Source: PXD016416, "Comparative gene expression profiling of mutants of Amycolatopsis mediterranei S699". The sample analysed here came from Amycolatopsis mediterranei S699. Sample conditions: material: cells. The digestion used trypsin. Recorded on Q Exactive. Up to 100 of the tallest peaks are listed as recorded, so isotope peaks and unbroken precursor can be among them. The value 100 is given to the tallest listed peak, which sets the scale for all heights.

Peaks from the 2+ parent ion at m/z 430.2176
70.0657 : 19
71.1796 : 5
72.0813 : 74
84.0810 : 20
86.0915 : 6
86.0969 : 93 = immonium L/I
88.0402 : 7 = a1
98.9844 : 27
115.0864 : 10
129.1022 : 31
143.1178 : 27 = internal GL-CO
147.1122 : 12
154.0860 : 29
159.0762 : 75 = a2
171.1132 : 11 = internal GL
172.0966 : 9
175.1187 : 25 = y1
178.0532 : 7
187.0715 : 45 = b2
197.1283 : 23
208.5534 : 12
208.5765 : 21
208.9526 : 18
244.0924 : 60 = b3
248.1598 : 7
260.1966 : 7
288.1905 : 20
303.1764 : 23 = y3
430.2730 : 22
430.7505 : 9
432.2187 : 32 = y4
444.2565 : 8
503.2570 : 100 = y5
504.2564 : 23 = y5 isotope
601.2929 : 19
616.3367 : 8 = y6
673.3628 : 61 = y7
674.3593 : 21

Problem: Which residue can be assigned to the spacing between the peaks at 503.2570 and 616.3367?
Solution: Spacing 113.0797 -> leucine or isoleucine (L/I), residue mass 113.0841.

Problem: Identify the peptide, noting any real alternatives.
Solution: DAGLAEAGR
Estimated probability: 99%

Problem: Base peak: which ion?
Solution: m/z 503.2570, ion y5, the last 5 residues (AEAGR), charge 1+.

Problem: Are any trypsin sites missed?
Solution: No missed cleavages.